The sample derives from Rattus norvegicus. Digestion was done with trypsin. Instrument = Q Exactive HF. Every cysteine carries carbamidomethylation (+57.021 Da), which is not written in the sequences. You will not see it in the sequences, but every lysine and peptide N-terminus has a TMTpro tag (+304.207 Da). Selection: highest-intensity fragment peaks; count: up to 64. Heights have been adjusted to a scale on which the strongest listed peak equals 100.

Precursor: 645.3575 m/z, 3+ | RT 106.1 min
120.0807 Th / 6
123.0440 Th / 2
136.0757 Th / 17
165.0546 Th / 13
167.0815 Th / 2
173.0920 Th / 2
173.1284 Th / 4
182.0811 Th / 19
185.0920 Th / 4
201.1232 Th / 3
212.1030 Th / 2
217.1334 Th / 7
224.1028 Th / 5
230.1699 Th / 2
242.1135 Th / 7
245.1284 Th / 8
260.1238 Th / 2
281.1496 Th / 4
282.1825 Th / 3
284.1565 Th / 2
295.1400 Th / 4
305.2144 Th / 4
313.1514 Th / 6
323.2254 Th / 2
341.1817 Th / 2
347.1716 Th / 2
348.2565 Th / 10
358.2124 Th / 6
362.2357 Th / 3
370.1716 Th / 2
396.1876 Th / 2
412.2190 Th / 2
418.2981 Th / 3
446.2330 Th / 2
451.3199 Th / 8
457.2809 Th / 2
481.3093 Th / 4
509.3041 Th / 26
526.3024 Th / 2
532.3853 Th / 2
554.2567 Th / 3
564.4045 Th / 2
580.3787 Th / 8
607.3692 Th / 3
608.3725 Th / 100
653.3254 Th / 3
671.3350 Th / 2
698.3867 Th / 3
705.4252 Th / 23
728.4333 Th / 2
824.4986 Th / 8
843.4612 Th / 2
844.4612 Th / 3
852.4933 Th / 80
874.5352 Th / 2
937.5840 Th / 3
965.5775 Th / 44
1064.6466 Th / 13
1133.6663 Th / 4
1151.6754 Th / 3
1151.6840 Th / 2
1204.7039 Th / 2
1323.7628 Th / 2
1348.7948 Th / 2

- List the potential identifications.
  GFVPFLVSATAGTTVY [almost certain, 99%]

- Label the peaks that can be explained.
  120.0807 [immonium F] | 136.0757 [immonium Y] | 173.0920 [int AT] | 173.1284 [int TV-CO] | 182.0811 [y1] | 201.1232 [int TV] | 217.1334 [int PF-CO] | 242.1135 [int SAT-H2O] | 245.1284 [int PF] | 260.1238 [int SAT] | 281.1496 [y2] | 305.2144 [cleaved tag] | 358.2124 [int PFL] | 362.2357 [b1] | 457.2809 [int VPFL] | 481.3093 [a2] | 509.3041 [b2] | 580.3787 [a3] | 608.3725 [b3] | 705.4252 [b4] | 824.4986 [a5] | 852.4933 [b5] | 937.5840 [a6] | 965.5775 [b6] | 1064.6466 [b7] | 1133.6663 [b8-H2O] | 1151.6754 [b8] | 1204.7039 [b9-H2O] | 1323.7628 [b10]

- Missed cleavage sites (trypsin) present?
  Missed cleavages: none.